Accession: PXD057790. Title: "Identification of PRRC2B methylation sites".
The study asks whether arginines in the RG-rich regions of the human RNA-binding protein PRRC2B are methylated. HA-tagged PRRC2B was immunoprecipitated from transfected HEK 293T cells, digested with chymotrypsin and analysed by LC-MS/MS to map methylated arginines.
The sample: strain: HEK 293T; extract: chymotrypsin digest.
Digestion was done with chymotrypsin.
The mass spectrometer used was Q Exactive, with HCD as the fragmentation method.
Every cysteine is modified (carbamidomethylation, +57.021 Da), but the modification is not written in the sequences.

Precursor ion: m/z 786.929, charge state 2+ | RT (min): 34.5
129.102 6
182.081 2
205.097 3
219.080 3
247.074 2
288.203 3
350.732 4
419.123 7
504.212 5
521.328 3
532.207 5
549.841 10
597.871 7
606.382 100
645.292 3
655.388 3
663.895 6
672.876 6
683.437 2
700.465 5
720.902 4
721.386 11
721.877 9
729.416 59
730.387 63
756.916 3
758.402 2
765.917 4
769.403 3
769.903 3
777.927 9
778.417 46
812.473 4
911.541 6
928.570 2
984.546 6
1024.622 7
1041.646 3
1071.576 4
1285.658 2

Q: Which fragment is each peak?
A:
m/z 288.203: y2
m/z 928.570: y7
m/z 1041.646: y8
m/z 521.328: y8^2+
m/z 606.382: y10^2+
m/z 663.895: y11^2+
m/z 729.416: y12^2+
m/z 247.074: b2
m/z 419.123: b4
m/z 532.207: b5
m/z 645.292: b6
m/z 1285.658: b11
m/z 721.386: b12^2+
m/z 683.437: y5-NH3
m/z 812.473: y6-NH3
m/z 911.541: y7-NH3
m/z 1024.622: y8-NH3
m/z 597.871: y10-NH3^2+
m/z 655.388: y11-NH3^2+
m/z 720.902: y12-NH3^2+
m/z 219.080: a2
m/z 504.212: a5
m/z 777.927: p-H2O^2+
m/z 778.417: p-NH3^2+

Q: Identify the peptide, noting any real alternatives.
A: DMDGIIVEKQRRL (0.99)